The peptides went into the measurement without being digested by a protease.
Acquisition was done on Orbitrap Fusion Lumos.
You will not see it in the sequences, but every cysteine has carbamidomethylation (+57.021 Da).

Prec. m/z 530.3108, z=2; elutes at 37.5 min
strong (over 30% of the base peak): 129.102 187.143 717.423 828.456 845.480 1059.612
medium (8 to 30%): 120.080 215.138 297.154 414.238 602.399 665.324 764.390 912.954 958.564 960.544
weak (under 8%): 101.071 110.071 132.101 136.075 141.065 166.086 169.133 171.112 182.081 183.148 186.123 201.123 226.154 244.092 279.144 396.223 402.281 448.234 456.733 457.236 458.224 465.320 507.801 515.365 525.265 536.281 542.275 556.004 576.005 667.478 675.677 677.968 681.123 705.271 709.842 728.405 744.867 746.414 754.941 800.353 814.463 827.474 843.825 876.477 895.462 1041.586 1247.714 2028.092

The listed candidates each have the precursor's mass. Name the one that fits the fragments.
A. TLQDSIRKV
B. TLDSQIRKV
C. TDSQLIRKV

Option A: TLQDSIRKV. Matching b and y ions: 8 for A, 5 for B and 3 for C.

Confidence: 99%
Marked peaks: [(101.071, "imm. Q"), (187.143, "a2"), (201.123, "SI internal"), (215.138, "b2"), (244.092, "QD internal"), (402.281, "y3"), (414.238, "y7-H2O 2+"), (458.224, "b4"), (515.365, "y4"), (602.399, "y5"), (717.423, "y6"), (827.474, "y7-H2O"), (828.456, "y7-NH3"), (845.480, "y7"), (958.564, "y8"), (1059.612, "p")]